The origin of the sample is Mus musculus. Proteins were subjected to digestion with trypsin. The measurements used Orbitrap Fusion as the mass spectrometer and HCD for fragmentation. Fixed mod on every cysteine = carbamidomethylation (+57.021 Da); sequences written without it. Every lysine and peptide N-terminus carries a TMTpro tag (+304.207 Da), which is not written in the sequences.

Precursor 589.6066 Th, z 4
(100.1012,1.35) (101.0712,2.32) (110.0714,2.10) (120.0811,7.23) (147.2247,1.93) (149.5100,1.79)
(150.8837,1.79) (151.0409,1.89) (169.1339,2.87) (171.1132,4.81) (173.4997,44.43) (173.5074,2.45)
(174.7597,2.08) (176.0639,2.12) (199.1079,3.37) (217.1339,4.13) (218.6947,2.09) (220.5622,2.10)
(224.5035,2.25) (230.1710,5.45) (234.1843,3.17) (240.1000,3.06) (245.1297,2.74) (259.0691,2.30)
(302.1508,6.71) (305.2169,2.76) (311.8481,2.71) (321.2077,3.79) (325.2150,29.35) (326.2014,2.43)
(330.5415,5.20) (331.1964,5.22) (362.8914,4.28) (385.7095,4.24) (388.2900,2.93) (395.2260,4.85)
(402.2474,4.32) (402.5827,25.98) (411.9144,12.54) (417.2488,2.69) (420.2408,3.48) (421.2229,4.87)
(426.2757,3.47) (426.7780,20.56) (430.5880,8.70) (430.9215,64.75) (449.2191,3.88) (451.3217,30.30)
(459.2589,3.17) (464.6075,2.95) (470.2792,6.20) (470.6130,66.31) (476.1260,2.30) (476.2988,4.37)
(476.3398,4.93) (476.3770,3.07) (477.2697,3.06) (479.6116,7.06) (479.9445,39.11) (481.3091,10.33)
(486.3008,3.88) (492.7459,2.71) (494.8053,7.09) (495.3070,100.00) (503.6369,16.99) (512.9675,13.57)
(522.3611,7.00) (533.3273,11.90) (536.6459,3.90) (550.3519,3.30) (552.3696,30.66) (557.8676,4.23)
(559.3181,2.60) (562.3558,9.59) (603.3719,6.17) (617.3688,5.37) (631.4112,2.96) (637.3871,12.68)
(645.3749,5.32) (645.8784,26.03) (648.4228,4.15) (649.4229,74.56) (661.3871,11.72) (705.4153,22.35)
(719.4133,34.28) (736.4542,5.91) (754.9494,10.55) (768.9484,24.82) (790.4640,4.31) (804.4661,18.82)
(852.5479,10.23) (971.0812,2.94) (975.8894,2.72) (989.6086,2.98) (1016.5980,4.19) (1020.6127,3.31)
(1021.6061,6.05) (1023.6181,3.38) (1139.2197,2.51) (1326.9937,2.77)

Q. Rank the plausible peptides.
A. KDHPFGFVAVPTK
Estimated confidence: 0.99

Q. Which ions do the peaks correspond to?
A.
- 495.3070: b3(2+)
- 649.4229: y3
- 430.9215: b6(3+)
- 479.9445: b7(3+)
- 719.4133: b7(2+)
- 552.3696: y2
- 451.3217: y1
- 325.2150: y3(2+)
- 645.8784: b6(2+)
- 768.9484: b8(2+)
- 426.7780: b2(2+)
- 804.4661: b9(2+)
- 512.9675: b8(3+)
- 411.9144: b5(3+)
- 852.5479: b2
- 120.0811: Imm-F
- 302.1508: internal-PFG
- 617.3688: b5(2+)
- 330.5415: b3(3+)
- 171.1132: internal-VA
- 362.8914: b4(3+)
- 217.1339: internal-PF-CO
- 536.6459: b9(3+)
- 449.2191: internal-PFGF
- 486.3008: b3-H2O(2+)
- 199.1079: internal-PT
- 989.6086: b3
- 631.4112: y3-H2O
- 305.2169: whole tag
- 245.1297: internal-PF
- 417.2488: internal-FVAV
- 110.0714: Imm-H

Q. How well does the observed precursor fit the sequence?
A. The m/z calculates to 589.6056, so the error is +1.7 ppm.

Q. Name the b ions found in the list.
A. b2, b3, b4, b5, b6, b7, b8 and b9.

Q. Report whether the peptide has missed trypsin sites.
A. 1: after K1.

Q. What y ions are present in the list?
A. y1, y2 and y3.